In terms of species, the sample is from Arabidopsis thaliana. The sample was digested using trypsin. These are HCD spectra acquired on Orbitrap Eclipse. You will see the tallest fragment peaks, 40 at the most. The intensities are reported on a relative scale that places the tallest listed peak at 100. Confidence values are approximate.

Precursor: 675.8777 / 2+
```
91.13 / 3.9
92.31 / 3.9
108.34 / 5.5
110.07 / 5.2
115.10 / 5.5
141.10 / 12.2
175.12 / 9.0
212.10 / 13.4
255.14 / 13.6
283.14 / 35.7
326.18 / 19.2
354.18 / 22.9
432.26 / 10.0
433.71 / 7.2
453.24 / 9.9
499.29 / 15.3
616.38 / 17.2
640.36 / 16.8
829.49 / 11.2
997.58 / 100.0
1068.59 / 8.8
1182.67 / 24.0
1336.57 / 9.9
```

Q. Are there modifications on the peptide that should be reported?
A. No modification to report.

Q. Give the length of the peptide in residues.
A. Length: 15 residues.

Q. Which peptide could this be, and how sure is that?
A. APGGAPANVAIAVSR
Match confidence: 0.99

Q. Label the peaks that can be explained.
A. 141.10 a2, 175.12 y1, 212.10 internal PGG, 255.14 a4, 283.14 b4, 326.18 a5, 354.18 b5, 432.26 y4, 499.29 y10++, 616.38 y6, 640.36 y14++, 829.49 y8, 997.58 y10, 1182.67 y13

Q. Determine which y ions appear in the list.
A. y1, y4, y6, y8, y10, y13 and y14.

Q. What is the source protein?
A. Probable fructokinase-1 (At2g31390, Q9SID0), residues 38 to 52; the same sequence is also encoded elsewhere (other genes: 4).